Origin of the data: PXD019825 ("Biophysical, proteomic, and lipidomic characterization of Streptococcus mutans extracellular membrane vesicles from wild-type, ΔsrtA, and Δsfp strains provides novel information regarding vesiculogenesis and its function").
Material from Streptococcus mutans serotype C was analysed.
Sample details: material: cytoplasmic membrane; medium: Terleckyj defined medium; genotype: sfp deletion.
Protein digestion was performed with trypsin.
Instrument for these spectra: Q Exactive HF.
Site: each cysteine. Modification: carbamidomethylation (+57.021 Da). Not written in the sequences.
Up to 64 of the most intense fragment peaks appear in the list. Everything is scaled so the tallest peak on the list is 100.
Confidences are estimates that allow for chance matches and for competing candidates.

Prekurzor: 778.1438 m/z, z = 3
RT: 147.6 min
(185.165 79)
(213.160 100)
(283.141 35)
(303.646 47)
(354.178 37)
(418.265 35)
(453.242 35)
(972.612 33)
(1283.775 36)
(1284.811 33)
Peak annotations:
  418.265 y4
  972.612 y9
  1283.775 y12
  213.160 b2
  185.165 a2
  283.141 internal-PNA
  354.178 internal-PNAA
What it could be:
1. VIIPNAAVVATPTLINTLIGLTK, probability 60%
Neutral mass: 2331.410 Da